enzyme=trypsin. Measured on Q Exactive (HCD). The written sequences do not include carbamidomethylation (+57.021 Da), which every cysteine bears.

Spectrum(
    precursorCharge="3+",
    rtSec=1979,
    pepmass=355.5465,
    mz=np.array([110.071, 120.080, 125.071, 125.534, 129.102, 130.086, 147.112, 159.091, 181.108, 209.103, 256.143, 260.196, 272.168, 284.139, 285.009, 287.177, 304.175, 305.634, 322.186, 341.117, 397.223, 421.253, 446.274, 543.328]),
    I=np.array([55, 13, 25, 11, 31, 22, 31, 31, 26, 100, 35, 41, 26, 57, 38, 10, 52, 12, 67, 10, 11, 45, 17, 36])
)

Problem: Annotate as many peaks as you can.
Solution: 147.112 -> y1, 260.196 -> y2, 446.274 -> y3, 543.328 -> y4, 272.168 -> y4²⁺, 209.103 -> b2, 322.186 -> b3, 421.253 -> b4, 129.102 -> y1-H2O, 130.086 -> y1-NH3, 304.175 -> b3-H2O, 181.108 -> a2, 256.143 -> PW-CO internal, 284.139 -> PW internal, 397.223 -> PWL internal, 110.071 -> imm. H, 159.091 -> imm. W

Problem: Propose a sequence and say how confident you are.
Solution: HALVTPWLK
Confidence: 99%

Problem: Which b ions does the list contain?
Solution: b2, b3 and b4.

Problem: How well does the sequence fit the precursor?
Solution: The theoretical value, m/z 355.5466, yields a relative error of -0.2 ppm.

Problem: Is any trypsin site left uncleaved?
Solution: None.